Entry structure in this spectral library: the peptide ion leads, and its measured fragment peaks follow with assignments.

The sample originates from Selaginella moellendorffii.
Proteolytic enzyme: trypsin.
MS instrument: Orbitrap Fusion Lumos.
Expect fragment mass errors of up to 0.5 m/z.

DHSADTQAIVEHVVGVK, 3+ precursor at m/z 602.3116
253.2	11	b2
404.9	8	b8-H2O 2+
413.9	7	b8 2+
434.0	7	y8 2+
470.5	8	b9 2+
472.4	7	?
473.1	6	?
481.2	27	?
482.0	5	?
490.7	12	y9 2+
526.1	10	y10 2+
558.4	11	?
564.4	26	y16 3+
584.5	8	b11 2+
585.4	8	?
586.8	5	?
588.2	11	?
590.9	99	?
592.3	5	?
593.4	8	?
594.1	5	?
596.6	7	?
638.6	13	y6
639.6	6	y6 M+1
640.7	12	y12 2+
644.2	6	?
693.8	6	?
698.2	8	y13 2+
702.7	7	b13 2+
717.2	8	?
733.8	32	y14 2+
734.7	8	?
743.2	6	?
752.2	11	b14 2+
755.4	7	b7
767.7	36	y7
768.7	19	y7 M+1
769.7	5	?
771.8	6	?
772.6	15	?
773.7	12	?
777.3	100	y15 2+
778.2	22	?
780.7	12	b15 2+
808.5	10	b8-H2O
809.6	7	b8-H2O M+1
816.4	6	?
821.3	9	b16-H2O 2+
826.5	23	b8
827.5	9	b8 M+1
830.3	19	b16 2+
831.3	4	?
866.7	37	y8
867.7	19	y8 M+1
868.7	4	?
921.6	4	b9-H2O
939.6	10	b9
943.8	7	?
960.7	5	?
961.8	5	y9-H2O
979.8	10	y9
980.8	5	y9 M+1
992.8	5	?
1050.9	6	y10
Confidence in the match: almost certain, 99%

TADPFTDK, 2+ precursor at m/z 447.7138
145.1	2	a2
173.1	5	b2
219.2	1	?
233.2	6	?
246.2	1	?
247.2	1	?
261.3	8	?
262.2	1	?
288.2	5	b3
361.6	2	?
362.3	2	?
373.5	1	?
415.4	2	?
426.6	1	?
429.6	3	?
431.2	2	?
432.3	2	?
435.6	1	?
438.5	100	prec-H2O 2+
439.4	13	?
461.4	2	?
532.4	3	b5
533.4	2	?
543.0	1	?
548.6	18	?
549.4	1	?
568.4	1	?
586.6	2	?
607.5	17	y5
608.4	6	y5 M+1
615.5	1	?
622.2	6	?
623.5	1	?
633.5	30	b6
634.5	8	b6 M+1
635.5	2	?
649.4	2	?
668.4	2	?
722.5	43	y6
723.5	17	y6 M+1
738.6	2	?
780.6	1	?
793.5	2	?
795.6	2	?
796.6	1	?
Confidence in the match: almost certain, 98%

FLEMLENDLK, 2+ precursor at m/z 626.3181
233.4	14	a2
260.3	4	y2
261.3	15	b2
262.4	1	?
356.3	2	?
374.4	2	?
375.4	3	y3
390.4	15	b3
391.4	3	b3 M+1
445.5	1	?
472.5	1	?
485.5	1	?
487.4	2	?
489.5	13	y4
490.4	3	y4 M+1
493.5	2	a4
496.7	4	y8 2+
503.5	3	b4-H2O
521.5	11	b4
522.5	2	b4 M+1
553.1	3	y9 2+
558.6	2	?
589.5	2	?
600.5	6	y5-H2O
601.5	4	?
604.0	3	?
604.6	1	?
606.6	5	a5
608.8	3	?
609.5	2	?
617.5	4	?
618.5	34	y5
619.5	5	y5 M+1
634.6	4	b5
635.6	2	b5 M+1
652.8	5	?
709.4	4	?
731.7	33	y6
732.6	11	y6 M+1
735.6	3	a6
758.6	2	?
759.3	2	?
763.6	8	b6
764.6	3	b6 M+1
789.9	1	?
860.9	3	?
861.9	2	?
862.7	49	y7
863.7	16	y7 M+1
877.6	1	b7
889.5	2	?
973.8	6	y8-H2O
974.7	5	?
975.7	3	?
991.0	2	?
991.8	100	y8
992.7	48	?
993.6	7	?
1025.8	7	?
1026.7	3	?
1088.7	3	b9-NH3
1104.8	4	y9
1105.8	8	b9
1106.8	4	b9 M+1
Confidence in the match: almost certain, 99%